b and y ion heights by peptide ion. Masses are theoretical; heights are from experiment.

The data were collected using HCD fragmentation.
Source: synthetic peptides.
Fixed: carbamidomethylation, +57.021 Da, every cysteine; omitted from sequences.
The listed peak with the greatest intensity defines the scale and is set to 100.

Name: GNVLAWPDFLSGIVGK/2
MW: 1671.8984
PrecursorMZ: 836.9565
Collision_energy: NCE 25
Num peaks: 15
147.113 2 y(1)
172.072 8 b(2)
204.134 6 y(2)
271.140 23 b(3)
384.224 10 b(4)
455.261 20 b(5)
560.340 2 y(6)
609.830 3 y(11)²⁺
641.341 25 b(6)
701.890 21 y(13)²⁺
935.520 3 y(9)
1032.572 100 y(10)
1218.652 38 y(11)
1289.689 19 y(12)
1402.773 3 y(13)

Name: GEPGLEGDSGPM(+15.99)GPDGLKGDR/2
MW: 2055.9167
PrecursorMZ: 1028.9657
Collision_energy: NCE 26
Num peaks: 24
175.119 5 y(1)
347.167 4 y(3)
454.230 3 b(5)
475.262 2 y(4)
645.368 13 y(6)
651.809 2 y(13)²⁺
737.833 4 y(15)²⁺
755.321 3 b(8)
802.354 5 y(16)²⁺
857.448 2 y(8)
858.896 2 y(17)²⁺
899.374 2 b(10)
914.469 5 y(9)
935.934 100 y(19)²⁺
996.427 5 b(11)
1000.455 2 y(20)²⁺
1143.462 2 b(12)
1158.557 3 y(11)
1215.579 3 y(12)
1302.611 9 y(13)
1412.563 4 b(15)
1474.659 4 y(15)
1603.702 3 y(16)
1882.812 2 b(20)

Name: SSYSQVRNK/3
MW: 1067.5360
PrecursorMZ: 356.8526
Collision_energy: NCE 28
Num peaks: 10
147.113 53 y(1)
175.071 17 b(2)
322.696 8 y(5)²⁺
366.212 61 y(6)²⁺
417.257 9 y(3)
447.743 47 y(7)²⁺
491.259 22 y(8)²⁺
516.325 34 y(4)
644.384 32 y(5)
731.416 100 y(6)

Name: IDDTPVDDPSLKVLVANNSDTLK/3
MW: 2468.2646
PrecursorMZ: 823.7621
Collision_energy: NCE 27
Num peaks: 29
147.113 5 y(1)
229.118 30 b(2)
260.197 3 y(2)
344.145 31 b(3)
361.245 5 y(3)
445.193 38 b(4)
476.271 3 y(4)
542.246 1 b(5)
563.304 3 y(5)
641.314 2 b(6)
651.375 2 y(12)²⁺
677.346 5 y(6)
698.354 2 b(13)²⁺
707.917 1 y(13)²⁺
791.389 10 y(7)
799.959 36 y(15)²⁺
857.473 9 y(16)²⁺
862.427 21 y(8)
914.986 14 y(17)²⁺
961.495 17 y(9)
964.520 6 y(18)²⁺
1013.047 100 y(19)²⁺
1063.571 10 y(20)²⁺
1074.579 12 y(10)
1121.084 17 y(21)²⁺
1173.647 7 y(11)
1178.598 17 y(22)²⁺
1301.742 3 y(12)
1598.911 4 y(15)

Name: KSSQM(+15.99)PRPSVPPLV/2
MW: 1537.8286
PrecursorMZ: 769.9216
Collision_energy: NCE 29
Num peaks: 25
118.086 1 y(1)
216.134 3 b(2)
231.170 2 y(2)
303.166 1 b(3)
328.223 10 y(3)
425.276 100 y(4)
431.225 1 b(4)
464.737 1 b(8)²⁺
508.253 1 b(9)²⁺
557.787 4 b(10)²⁺
578.260 3 b(5)
606.314 26 b(11)²⁺
654.840 15 b(12)²⁺
662.358 1 y(12)²⁺
705.874 1 y(13)²⁺
708.429 2 y(7)
711.382 29 b(13)²⁺
831.414 2 b(7)
961.583 14 y(9)
1015.499 1 b(9)
1108.618 3 y(10)
1114.567 38 b(10)
1236.677 1 y(11)
1323.709 2 y(12)
1410.741 2 y(13)

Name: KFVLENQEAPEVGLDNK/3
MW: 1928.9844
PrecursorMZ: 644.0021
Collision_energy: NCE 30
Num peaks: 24
131.081 4 y(2)²⁺
147.113 9 y(1)
261.156 16 y(2)
276.171 3 b(2)
366.208 4 b(6)²⁺
375.239 13 b(3)
376.183 10 y(3)
430.237 6 b(7)²⁺
436.230 53 y(8)²⁺
471.748 8 y(9)²⁺
488.323 13 b(4)
489.267 10 y(4)
494.759 21 b(8)²⁺
546.288 25 y(5)
617.366 16 b(5)
645.357 27 y(6)
731.409 12 b(6)
774.399 22 y(7)
859.467 22 b(7)
871.452 100 y(8)
942.489 13 y(9)
988.510 23 b(8)
1059.547 23 b(9)
1071.532 6 y(10)

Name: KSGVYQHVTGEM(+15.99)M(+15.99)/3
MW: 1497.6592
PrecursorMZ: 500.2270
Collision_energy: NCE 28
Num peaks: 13
166.053 100 y(1)
216.134 2 b(2)
313.089 11 y(2)
400.706 13 b(7)²⁺
450.240 8 b(8)²⁺
529.275 6 b(10)²⁺
593.796 36 b(11)²⁺
600.200 3 y(5)
663.346 6 b(6)
667.314 21 b(12)²⁺
800.405 6 b(7)
899.473 4 b(8)
1000.521 2 b(9)